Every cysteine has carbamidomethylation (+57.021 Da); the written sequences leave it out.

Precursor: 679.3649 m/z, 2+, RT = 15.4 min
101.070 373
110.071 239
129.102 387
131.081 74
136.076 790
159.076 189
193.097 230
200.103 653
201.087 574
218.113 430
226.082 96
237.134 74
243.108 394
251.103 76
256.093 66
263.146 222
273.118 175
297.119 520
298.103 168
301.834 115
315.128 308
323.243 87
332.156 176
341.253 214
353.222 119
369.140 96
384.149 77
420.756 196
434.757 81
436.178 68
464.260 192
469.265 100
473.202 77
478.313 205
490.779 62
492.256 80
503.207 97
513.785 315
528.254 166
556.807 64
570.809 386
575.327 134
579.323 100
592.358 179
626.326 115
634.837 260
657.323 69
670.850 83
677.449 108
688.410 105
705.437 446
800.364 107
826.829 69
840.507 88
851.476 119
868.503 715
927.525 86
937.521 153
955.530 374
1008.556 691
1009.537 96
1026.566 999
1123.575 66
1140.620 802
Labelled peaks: 218.11: y2 | 332.16: y3 | 341.25: b3 | 478.31: b4 | 592.36: b5 | 705.44: b6 | 353.22: b6^2 | 868.50: b7 | 434.76: b7^2 | 955.53: b8 | 1026.57: b9 | 513.79: b9^2 | 1140.62: b10 | 570.81: b10^2 | 634.84: b11^2 | 200.10: y2-18 | 201.09: y2-17 | 315.13: y3-17 | 473.20: y5-17 | 323.24: b3-18 | 575.33: b5-17 | 688.41: b6-17 | 851.48: b7-17 | 937.52: b8-18 | 469.27: b8-18^2 | 1008.56: b9-18 | 1009.54: b9-17 | 1123.58: b10-17 | 626.33: b11-17^2 | 840.51: a7 | 670.85: prec-17^2 | 131.08: int. SA-28 | 159.08: int. SA | 237.13: int. VH | 243.11: int. NQ | 251.10: int. YS | 273.12: int. SAN | 436.18: int. YSAN | 464.26: int. LVHN | 528.25: int. HNLY | 101.07: imm(Q) | 110.07: imm(H) | 136.08: imm(Y)
Peptide call: KLVHNLYSANQA
P(correct): 99%
Mods: none
Molecular formula: C60H96N18O18
Mass error: +0.2 ppm
Intensity explained: 80%
Observed mass: 1356.715 Da
Specificity: one end was not made by the enzyme

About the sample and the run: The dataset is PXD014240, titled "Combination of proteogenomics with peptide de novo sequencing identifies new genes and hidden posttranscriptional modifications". Source organism: Sordaria macrospora. Sample details: strain: R19027 (wild type); genotype: wild type; genome: PRJNA391581; material: mycelium; time: 7 days; medium: BMM liquid medium; method: trypsin digestion, pH 8. The protease here was trypsin.